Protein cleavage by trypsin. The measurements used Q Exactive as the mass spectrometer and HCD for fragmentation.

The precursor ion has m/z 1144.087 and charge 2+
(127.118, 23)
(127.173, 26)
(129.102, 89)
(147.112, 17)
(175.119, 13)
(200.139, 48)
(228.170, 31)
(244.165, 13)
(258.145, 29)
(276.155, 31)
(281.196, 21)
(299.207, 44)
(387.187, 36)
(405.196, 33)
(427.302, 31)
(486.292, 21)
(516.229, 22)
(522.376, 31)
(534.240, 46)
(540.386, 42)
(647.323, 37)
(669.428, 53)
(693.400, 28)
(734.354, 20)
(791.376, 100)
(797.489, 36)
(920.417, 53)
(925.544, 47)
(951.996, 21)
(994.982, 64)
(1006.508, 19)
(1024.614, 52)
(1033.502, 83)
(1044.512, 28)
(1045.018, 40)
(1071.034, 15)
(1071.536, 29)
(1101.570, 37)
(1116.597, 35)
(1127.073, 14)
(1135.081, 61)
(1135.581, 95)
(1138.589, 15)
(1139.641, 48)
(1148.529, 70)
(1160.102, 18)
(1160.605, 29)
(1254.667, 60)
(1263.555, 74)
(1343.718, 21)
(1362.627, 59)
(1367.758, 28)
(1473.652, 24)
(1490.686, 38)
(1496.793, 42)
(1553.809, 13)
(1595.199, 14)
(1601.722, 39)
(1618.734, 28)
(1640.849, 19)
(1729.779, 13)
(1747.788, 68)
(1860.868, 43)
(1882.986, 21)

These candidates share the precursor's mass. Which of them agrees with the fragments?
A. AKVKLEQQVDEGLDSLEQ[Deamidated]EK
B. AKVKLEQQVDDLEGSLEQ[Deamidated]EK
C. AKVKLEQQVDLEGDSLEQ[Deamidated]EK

Result: B, AKVKLEQQVDDLEGSLEQ[Deamidated]EK. Compare the matched b and y ions: 29 for A, 35 for B and 29 for C.

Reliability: confident, 99%
Peak identities: 791.376 y7, 1135.581 precursor-NH3 2+, 129.102 y1-H2O, 1033.502 y9, 1263.555 y11, 1148.529 y10, 1747.788 y15, 994.982 y17 2+, 1135.081 precursor-H2O 2+, 1254.667 b11, 1362.627 y12, 669.428 b6, 920.417 y8, 1024.614 b9, 1139.641 b10, 200.139 b2, 925.544 b8, 534.240 y4, 299.207 b3, 1860.868 y16, 1496.793 b13, 540.386 b5, 1045.018 y18 2+ isotope, 1601.722 y14-NH3, 1490.686 y13, 647.323 y5, 387.187 y3-H2O, 797.489 b7, 405.196 y3, 228.170 internal KV, 427.302 b4, 522.376 b5-H2O, 276.155 y2, 1071.536 b19 2+ isotope, 258.145 y2-H2O, 1618.734 y14, 1367.758 b12, 1044.512 y18 2+, 1473.652 y13-NH3, 516.229 y4-H2O, 1882.986 b17, 281.196 b3-H2O, 734.354 y6, 1640.849 b15, 1006.508 b18 2+, 147.112 y1, 1071.034 b19 2+, 1553.809 b14, 1729.779 y15-H2O